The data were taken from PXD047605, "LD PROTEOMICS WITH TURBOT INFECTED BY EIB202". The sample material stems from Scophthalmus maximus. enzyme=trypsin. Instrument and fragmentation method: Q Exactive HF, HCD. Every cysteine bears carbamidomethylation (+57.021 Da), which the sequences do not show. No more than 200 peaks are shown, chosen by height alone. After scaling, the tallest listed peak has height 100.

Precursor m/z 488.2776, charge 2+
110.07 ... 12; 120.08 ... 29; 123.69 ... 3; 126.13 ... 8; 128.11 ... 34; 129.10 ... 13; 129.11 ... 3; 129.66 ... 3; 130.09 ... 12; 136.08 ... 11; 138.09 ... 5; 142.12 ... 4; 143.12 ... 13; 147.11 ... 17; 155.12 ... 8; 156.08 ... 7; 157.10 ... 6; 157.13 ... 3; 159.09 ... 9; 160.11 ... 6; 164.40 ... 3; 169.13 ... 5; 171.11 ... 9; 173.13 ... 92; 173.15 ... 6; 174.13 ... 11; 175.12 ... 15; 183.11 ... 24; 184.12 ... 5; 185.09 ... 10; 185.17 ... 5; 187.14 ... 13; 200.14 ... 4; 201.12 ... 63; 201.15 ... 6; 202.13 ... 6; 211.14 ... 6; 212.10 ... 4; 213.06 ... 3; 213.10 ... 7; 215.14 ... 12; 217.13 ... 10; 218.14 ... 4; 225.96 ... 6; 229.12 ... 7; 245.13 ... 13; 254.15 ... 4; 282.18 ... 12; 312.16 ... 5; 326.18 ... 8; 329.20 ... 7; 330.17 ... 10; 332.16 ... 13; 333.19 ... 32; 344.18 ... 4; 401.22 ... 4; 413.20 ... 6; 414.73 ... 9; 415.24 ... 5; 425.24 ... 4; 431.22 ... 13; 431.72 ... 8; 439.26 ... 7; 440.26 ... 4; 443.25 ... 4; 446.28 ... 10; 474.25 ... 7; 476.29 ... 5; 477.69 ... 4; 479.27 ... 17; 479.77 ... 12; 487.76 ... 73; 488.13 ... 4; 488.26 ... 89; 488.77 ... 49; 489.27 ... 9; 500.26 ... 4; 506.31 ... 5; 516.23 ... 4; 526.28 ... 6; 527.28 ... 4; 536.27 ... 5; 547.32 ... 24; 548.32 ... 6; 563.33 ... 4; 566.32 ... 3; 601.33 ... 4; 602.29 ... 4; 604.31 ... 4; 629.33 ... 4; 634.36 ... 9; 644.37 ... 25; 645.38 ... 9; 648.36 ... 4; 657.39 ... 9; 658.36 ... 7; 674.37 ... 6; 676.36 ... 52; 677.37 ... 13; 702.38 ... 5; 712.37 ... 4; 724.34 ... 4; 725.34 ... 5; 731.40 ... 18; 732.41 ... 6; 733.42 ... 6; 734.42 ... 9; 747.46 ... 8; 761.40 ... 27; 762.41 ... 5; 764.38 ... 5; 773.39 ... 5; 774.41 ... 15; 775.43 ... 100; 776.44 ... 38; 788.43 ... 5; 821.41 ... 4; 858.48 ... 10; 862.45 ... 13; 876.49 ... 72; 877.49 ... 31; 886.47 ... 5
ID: VTVETLWK
Chance of being right: 0.99
Molecular formula: C46H74N10O13 | Calculated mass: 974.5437 Da | Precursor error: -3.1 ppm | Intensity explained: 46% | Bond coverage: 7 of 7 | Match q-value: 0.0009 | Neutral mass: 974.541 Da
Peak assignments: 775.43 (y6), 173.13 (a2), 876.49 (y7), 201.12 (b2), 676.36 (y5), 776.44 (y6 iso1), 333.19 (y2), 877.49 (y7 iso1), 547.32 (y4), 183.11 (b2-H2O), 479.27 (p-H2O²⁺), 147.11 (y1), 187.14 (int. TL-CO), 129.10 (y1-H2O), 677.37 (y5 iso1), 282.18 (b3-H2O), 479.77 (p-H2O²⁺ iso1), 130.09 (y1-NH3), 215.14 (int. TL), 174.13 (a2 iso1), 330.17 (int. TVE), 446.28 (y3), 858.48 (y7-H2O), 159.09 (immonium W), 229.12 (int. VE), 658.36 (y5-H2O), 202.13 (b2 iso1), 548.32 (y4 iso1), 184.12 (b2-H2O iso1), 312.16 (int. TVE-H2O), 344.18 (int. ETL), 401.22 (int. TLW), 443.25 (int. VETL)